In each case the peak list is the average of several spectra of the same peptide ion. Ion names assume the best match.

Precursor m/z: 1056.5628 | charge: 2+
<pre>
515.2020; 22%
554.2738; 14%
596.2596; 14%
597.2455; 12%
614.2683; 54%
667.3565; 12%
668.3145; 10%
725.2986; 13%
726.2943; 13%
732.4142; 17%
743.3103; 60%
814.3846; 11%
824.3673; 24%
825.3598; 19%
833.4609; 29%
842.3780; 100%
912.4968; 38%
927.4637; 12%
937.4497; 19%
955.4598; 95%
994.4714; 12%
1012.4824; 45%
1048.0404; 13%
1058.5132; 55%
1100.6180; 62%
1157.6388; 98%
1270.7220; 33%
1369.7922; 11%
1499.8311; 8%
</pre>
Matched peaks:
- 732.4142: y7+
- 833.4609: y8+
- 1100.6180: y11+
- 1157.6388: y12+
- 1270.7220: y13+
- 1369.7922: y14+
- 912.4968: y18++
- 515.2020: b5+
- 614.2683: b6+
- 743.3103: b7+
- 842.3780: b8+
- 955.4598: b9+
- 1012.4824: b10+
- 596.2596: b6-H2O+
- 597.2455: b6-NH3+
- 725.2986: b7-H2O+
- 824.3673: b8-H2O+
- 937.4497: b9-H2O+
- 994.4714: b10-H2O+
- 814.3846: a8+
- 927.4637: a9+
- 1048.0404: precursor-NH3++
- 554.2738: int(PEVEV)
- 667.3565: int(PEVEVI)
- 825.3598: b8-H2O+ M+1
Interpretation: SSNPEVEVIGPAVTGTTNVLK (0.90)
Mods: none
Molecular formula: C91H154N24O33
Intensity explained: 91%
Order not shown by the fragments: S1-N3, P4-E5, P11-V13, G15-K21

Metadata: The material is from Zea mays. The peptide ions were fragmented by CID.